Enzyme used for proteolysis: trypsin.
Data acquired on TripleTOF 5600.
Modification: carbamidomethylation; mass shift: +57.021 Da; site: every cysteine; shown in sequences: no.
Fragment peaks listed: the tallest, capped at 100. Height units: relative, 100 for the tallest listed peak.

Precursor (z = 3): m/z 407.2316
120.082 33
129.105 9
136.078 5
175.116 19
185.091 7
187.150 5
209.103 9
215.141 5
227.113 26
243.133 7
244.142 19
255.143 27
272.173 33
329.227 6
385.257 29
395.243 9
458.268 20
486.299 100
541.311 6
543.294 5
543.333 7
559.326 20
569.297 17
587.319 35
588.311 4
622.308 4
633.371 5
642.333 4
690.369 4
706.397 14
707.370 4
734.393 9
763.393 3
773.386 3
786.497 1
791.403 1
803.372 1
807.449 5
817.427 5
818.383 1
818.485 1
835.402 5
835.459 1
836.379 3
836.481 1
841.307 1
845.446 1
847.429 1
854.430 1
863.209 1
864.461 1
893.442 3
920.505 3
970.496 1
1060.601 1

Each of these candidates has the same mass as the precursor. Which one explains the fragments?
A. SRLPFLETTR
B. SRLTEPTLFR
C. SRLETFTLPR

The answer is SRLETFTLPR, option C. Matched b and y fragment ions: 2 for A, 5 for B and 8 for C.

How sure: 99%
Fragment matches: 486.299: y4; 587.319: b5; 120.082: immonium F; 272.173: y2; 385.257: y3; 255.143: y2-NH3; 227.113: b2-NH3; 559.326: a5; 244.142: b2; 175.116: y1; 569.297: b5-H2O; 734.393: b6; 243.133: internal LE; 329.227: a3; 817.427: b7-H2O; 633.371: y5; 215.141: internal TL; 845.446: y7-H2O